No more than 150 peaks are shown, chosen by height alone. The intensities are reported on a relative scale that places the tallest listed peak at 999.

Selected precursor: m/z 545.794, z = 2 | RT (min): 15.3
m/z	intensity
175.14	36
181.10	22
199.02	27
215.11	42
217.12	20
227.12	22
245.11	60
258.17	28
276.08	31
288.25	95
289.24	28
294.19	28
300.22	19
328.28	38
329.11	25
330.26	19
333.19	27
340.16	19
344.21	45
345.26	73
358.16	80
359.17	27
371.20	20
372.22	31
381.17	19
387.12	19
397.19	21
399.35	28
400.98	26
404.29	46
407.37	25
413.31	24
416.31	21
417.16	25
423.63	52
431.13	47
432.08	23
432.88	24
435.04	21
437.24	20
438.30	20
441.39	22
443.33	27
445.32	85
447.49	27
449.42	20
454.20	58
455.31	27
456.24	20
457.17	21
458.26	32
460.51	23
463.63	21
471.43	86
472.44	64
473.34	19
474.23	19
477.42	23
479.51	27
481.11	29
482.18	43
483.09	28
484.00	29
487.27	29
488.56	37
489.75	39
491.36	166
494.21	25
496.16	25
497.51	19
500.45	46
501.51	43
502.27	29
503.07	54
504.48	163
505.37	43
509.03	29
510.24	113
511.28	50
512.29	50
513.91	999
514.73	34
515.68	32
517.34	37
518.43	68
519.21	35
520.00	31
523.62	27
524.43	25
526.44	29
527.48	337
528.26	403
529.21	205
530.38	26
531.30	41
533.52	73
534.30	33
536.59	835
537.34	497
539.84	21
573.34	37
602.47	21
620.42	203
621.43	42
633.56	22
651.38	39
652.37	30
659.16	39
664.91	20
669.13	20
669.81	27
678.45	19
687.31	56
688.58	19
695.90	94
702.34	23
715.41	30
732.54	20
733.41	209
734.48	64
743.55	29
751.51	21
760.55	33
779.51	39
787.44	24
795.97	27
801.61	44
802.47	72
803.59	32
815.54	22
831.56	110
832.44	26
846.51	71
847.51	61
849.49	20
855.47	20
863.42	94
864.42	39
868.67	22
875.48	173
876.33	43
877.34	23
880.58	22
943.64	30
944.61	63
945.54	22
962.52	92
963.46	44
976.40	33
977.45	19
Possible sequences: {"M(+15.99)PLLSEKEK": 0.99}
Formula: C47H83N11O16S
Calculated monoisotopic mass: 1089.5740 Da
Matched intensity: 21%
Precursor neutral mass: 1089.573 Da
Residues whose order the peaks leave open: S5-E6
Peaks accounted for: y3 at 404.29; y5 at 620.42; y6 at 733.41; y7 at 846.51; y8 at 943.64; b2 at 245.11; b3 at 358.16; b4 at 471.43; b6 at 687.31; b7 at 815.54; b8 at 944.61; b2-H2O at 227.12; precursor-H2O++ at 536.59; b3 iso1 at 359.17; y5 iso1 at 621.43; y6 iso1 at 734.48; b8 iso1 at 945.54

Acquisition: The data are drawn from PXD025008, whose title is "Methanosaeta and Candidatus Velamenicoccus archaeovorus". The sample was digested using trypsin. The measurements used LTQ Orbitrap Velos as the mass spectrometer and CID for fragmentation. Fragment masses are of low resolution, good to about 0.5 m/z.